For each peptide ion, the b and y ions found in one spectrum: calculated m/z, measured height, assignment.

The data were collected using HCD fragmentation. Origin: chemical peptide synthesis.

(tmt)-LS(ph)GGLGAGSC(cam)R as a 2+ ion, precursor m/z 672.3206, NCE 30
(175.119 | 559) y1
(335.150 | 100) y2
(343.254 | 729) b1
(422.182 | 70) y3
(479.203 | 170) y4
(510.253 | 240) b2
(550.240 | 120) y5
(567.274 | 40) b3
(607.262 | 420) y6
(720.346 | 110) y7
(737.380 | 170) b5
(777.367 | 130) y8
(794.401 | 110) b6
(834.389 | 999) y9
(865.438 | 100) b7
(922.460 | 90) b8
(1001.387 | 80) y10

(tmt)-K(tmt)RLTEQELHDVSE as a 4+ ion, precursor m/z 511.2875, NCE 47
(148.060 | 360) y1
(235.092 | 230) y2
(248.515 | 30) b2^3+
(294.218 | 40) b1^2+
(319.892 | 10) b4^3+
(362.906 | 220) b5^3+
(372.268 | 50) b2^2+
(405.592 | 539) b6^3+
(428.810 | 20) b3^2+
(448.606 | 889) b7^3+
(479.334 | 40) b4^2+
(486.301 | 130) b8^3+
(543.855 | 390) b5^2+
(607.885 | 500) b6^2+
(672.406 | 999) b7^2+
(728.948 | 70) b8^2+
(1086.703 | 10) b5
(1343.805 | 20) b7

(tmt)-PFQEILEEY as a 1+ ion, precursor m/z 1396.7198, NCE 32
(327.223 | 20) b1
(474.291 | 150) b2
(602.350 | 310) b3
(731.393 | 999) b4
(844.477 | 779) b5
(957.561 | 609) b6
(1086.603 | 599) b7
(1215.646 | 390) b8

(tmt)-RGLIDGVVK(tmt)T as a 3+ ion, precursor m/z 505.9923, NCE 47
(120.066 | 70) y1
(193.639 | 140) b1^2+
(222.150 | 320) b2^2+
(278.692 | 160) b3^2+
(335.234 | 90) b4^2+
(392.748 | 999) b5^2+
(421.258 | 509) b6^2+
(443.293 | 120) b2
(470.793 | 130) b7^2+
(477.323 | 809) y2
(556.377 | 200) b3
(576.392 | 500) y3
(669.461 | 130) b4
(675.460 | 70) y4
(732.482 | 140) y5
(784.488 | 889) b5
(841.509 | 709) b6
(847.509 | 60) y6
(940.578 | 220) b7
(1039.646 | 40) b8

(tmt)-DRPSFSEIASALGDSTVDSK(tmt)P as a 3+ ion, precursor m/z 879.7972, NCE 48
(116.071 | 60) y1
(251.153 | 30) b2^2+
(343.195 | 30) b4^2+
(345.197 | 130) b1
(416.729 | 30) b5^2+
(438.255 | 20) y6^2+
(460.245 | 130) b6^2+
(473.328 | 120) y2
(501.298 | 120) b2
(524.767 | 999) b7^2+
(560.361 | 270) y3
(581.309 | 360) b8^2+
(616.827 | 320) b9^2+
(659.856 | 20) y11^2+
(660.343 | 180) b10^2+
(675.387 | 140) y4
(695.862 | 40) b11^2+
(774.456 | 40) y5
(832.451 | 20) b5
(838.428 | 10) b14^2+
(875.504 | 20) y6
(903.470 | 20) y16^2+
(919.484 | 30) b6
(962.536 | 20) y7
(1020.520 | 190) y18^2+
(1048.526 | 260) b7
(1134.584 | 40) y9
(1161.610 | 30) b8
(1232.647 | 30) b9
(1319.679 | 20) b10
(1675.849 | 10) b14

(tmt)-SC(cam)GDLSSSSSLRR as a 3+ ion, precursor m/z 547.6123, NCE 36
(175.119 | 270) y1
(222.656 | 10) y3^2+
(266.172 | 20) y4^2+
(309.688 | 30) y5^2+
(317.202 | 40) b1
(331.220 | 10) y2
(353.204 | 50) y6^2+
(396.720 | 70) y7^2+
(440.236 | 70) y8^2+
(477.233 | 60) b2
(496.778 | 649) y9^2+
(531.336 | 20) y4
(534.254 | 90) b3
(554.291 | 20) y10^2+
(582.802 | 20) y11^2+
(618.368 | 40) y5
(649.281 | 999) b4
(662.817 | 60) y12^2+
(705.400 | 40) y6
(733.859 | 200) b12^2+
(762.365 | 190) b5
(792.432 | 50) y7
(849.397 | 80) b6
(879.464 | 40) y8
(936.429 | 20) b7
(992.548 | 10) y9
(1310.610 | 10) b11

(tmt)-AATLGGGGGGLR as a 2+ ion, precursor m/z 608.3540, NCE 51
(175.119 | 999) y1
(288.203 | 50) y2
(301.207 | 729) b1
(372.244 | 450) b2
(402.246 | 30) y4
(459.267 | 50) y5
(473.292 | 579) b3
(573.310 | 60) y7
(586.376 | 160) b4
(630.332 | 110) y8
(643.398 | 90) b5
(700.419 | 70) b6
(743.416 | 60) y9
(757.441 | 40) b7
(814.462 | 60) b8
(844.464 | 40) y10
(871.484 | 50) b9
(915.501 | 70) y11

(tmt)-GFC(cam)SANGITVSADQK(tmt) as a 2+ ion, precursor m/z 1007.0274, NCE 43
(287.192 | 559) b1
(376.276 | 539) y1
(434.260 | 410) b2
(504.334 | 999) y2
(594.291 | 460) b3
(619.361 | 210) y3
(681.323 | 450) b4
(690.398 | 90) y4
(752.360 | 260) b5
(777.430 | 300) y5
(866.403 | 549) b6
(876.499 | 140) y6
(923.424 | 649) b7
(977.547 | 230) y7
(1036.508 | 230) b8
(1137.556 | 160) b9

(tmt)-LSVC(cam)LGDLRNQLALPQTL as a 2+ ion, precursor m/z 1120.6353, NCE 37
(132.102 | 40) y1
(233.150 | 60) y2
(343.254 | 619) b1
(361.208 | 40) y3
(430.286 | 519) b2
(458.261 | 539) y4
(529.355 | 290) b3
(571.345 | 110) y5
(622.355 | 110) b9^2+
(679.377 | 110) b10^2+
(689.385 | 400) b4
(743.406 | 240) b11^2+
(799.948 | 440) b12^2+
(802.469 | 170) b5
(835.466 | 999) b13^2+
(859.491 | 110) b6
(892.009 | 589) b14^2+
(940.535 | 100) b15^2+
(974.518 | 719) b7
(1004.564 | 190) b16^2+
(1087.602 | 80) b8
(1153.669 | 100) y10
(1266.753 | 609) y11
(1438.801 | 60) y13
(1551.885 | 40) y14
(1598.889 | 40) b12
(1783.010 | 90) b14

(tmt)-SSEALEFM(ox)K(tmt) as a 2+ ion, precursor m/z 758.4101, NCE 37
(317.202 | 281) b1
(376.276 | 406) y1
(404.234 | 187) b2
(523.311 | 31) y2
(533.277 | 656) b3
(604.314 | 812) b4
(670.380 | 62) y3
(717.398 | 843) b5
(799.422 | 31) y4
(846.441 | 999) b6
(993.509 | 375) b7

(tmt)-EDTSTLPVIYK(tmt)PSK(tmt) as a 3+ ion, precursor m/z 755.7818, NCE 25
(359.213 | 100) b1
(376.276 | 70) y1
(459.313 | 190) y4^2+
(463.308 | 30) y2
(474.240 | 360) b2
(540.845 | 270) y5^2+
(560.361 | 969) y3
(575.287 | 50) b3
(597.387 | 250) y6^2+
(662.319 | 30) b4
(695.447 | 380) y8^2+
(751.989 | 40) y9^2+
(763.367 | 60) b5
(802.513 | 30) y10^2+
(846.029 | 50) y11^2+
(853.492 | 999) b11^2+
(876.451 | 240) b6
(896.553 | 270) y12^2+
(902.019 | 10) b12^2+
(917.618 | 80) y4
(945.535 | 40) b13^2+
(954.066 | 80) y13^2+
(1072.572 | 100) b8
(1080.682 | 110) y5
(1185.656 | 60) b9
(1193.766 | 30) y6
(1292.834 | 10) y7
(1348.720 | 30) b10
(1389.887 | 40) y8

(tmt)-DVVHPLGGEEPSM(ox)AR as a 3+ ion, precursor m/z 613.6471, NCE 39
(175.119 | 60) y1
(246.156 | 30) y2
(289.142 | 10) y5^2+
(340.700 | 380) b4^2+
(345.197 | 160) b1
(389.226 | 70) b5^2+
(444.266 | 450) b2
(445.768 | 30) b6^2+
(474.279 | 20) b7^2+
(480.223 | 10) y4
(502.790 | 20) b8^2+
(543.334 | 999) b3
(567.311 | 50) b9^2+
(577.276 | 120) y5
(580.274 | 40) y11^2+
(631.833 | 40) b10^2+
(680.393 | 390) b4
(706.319 | 30) y6
(835.361 | 10) y7
(892.383 | 20) y8
(949.404 | 130) y9
(1062.488 | 40) y10
(1159.541 | 20) y11